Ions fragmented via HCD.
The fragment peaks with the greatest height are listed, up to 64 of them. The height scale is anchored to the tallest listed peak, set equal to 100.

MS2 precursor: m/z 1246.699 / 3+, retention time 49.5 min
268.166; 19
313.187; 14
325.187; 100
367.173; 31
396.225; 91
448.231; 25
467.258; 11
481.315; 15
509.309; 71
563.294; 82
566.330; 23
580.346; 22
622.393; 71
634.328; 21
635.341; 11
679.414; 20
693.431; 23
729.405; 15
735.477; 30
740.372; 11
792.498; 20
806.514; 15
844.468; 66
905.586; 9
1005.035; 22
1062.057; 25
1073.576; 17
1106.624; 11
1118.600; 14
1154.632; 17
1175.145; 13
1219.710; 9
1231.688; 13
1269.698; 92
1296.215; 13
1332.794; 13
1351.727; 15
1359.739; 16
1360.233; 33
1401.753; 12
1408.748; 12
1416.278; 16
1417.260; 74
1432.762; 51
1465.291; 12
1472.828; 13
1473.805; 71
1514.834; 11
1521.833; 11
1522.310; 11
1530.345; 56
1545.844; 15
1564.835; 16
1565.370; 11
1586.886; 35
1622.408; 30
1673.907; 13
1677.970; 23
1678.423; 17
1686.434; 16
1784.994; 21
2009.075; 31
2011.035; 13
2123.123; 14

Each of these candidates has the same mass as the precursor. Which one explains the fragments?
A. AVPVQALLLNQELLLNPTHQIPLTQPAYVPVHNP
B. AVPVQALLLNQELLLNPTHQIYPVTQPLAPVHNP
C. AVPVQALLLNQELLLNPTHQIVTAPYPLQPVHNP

AVPVQALLLNQELLLNPTHQIYPVTQPLAPVHNP, labeled B.

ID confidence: near certain
What each peak is: y3 at 367.173, y5 at 563.294, y6 at 634.328, y8 at 844.468, y10 at 1073.576, y12 at 1269.698, y13 at 1432.762, y14 at 1545.844, y15 at 1673.907, y18 at 2009.075, y18^2+ at 1005.035, y19 at 2123.123, y19^2+ at 1062.057, y20^2+ at 1118.600, y21^2+ at 1175.145, y22^2+ at 1231.688, y23^2+ at 1296.215, y24^2+ at 1360.233, y25^2+ at 1417.260, y26^2+ at 1473.805, y27^2+ at 1530.345, y28^2+ at 1586.886, y29^2+ at 1622.408, b3 at 268.166, b6 at 566.330, b7 at 679.414, b8 at 792.498, b9 at 905.586, y4-H2O at 448.231, y11-H2O at 1154.632, y24-NH3^2+ at 1351.727, y25-NH3^2+ at 1408.748, y26-NH3^2+ at 1465.291, y27-NH3^2+ at 1521.833, int. QAL at 313.187, int. PVQ at 325.187, int. PVQA at 396.225, int. PVQAL at 509.309, int. PVQALL at 622.393, int. PTHQIY at 740.372